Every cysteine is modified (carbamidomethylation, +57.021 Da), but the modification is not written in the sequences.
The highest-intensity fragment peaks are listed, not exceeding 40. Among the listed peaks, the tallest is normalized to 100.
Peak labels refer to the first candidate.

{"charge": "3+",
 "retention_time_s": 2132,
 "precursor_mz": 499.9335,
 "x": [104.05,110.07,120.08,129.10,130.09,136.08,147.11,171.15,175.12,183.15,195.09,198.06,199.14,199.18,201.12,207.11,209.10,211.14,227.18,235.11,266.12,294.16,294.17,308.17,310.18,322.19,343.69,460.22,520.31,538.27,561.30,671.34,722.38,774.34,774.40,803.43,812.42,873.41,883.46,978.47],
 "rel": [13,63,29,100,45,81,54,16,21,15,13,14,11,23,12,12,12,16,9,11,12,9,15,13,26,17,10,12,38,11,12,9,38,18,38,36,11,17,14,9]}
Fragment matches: 110.07 imm H; 129.10 a2; 130.09 y1-NH3; 136.08 imm Y; 147.11 y1; 183.15 int. PL-CO; 195.09 int. GH; 207.11 int. AY-CO; 209.10 int. HA; 211.14 int. PL; 235.11 int. AY; 266.12 int. GHA; 294.16 b3; 308.17 b6++; 310.18 y2; 322.19 int. HAL; 343.69 b7++; 520.31 y4; 538.27 b10++; 671.34 y11++; 812.42 y6; 883.46 y7; 978.47 b9
Proposed peptides:
1. VGHALHAYEPLYK (99%)
Modifications: none; Intensity explained: 64%; Backbone bonds with an ion: 8 of 12; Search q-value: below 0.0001

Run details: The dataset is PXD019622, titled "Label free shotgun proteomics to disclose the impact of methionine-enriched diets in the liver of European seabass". organism=Dicentrarchus labrax. Sample conditions: material: liver; time: 85 days of feeding. The protein sample was treated with trypsin for digestion. Instrument = Q Exactive.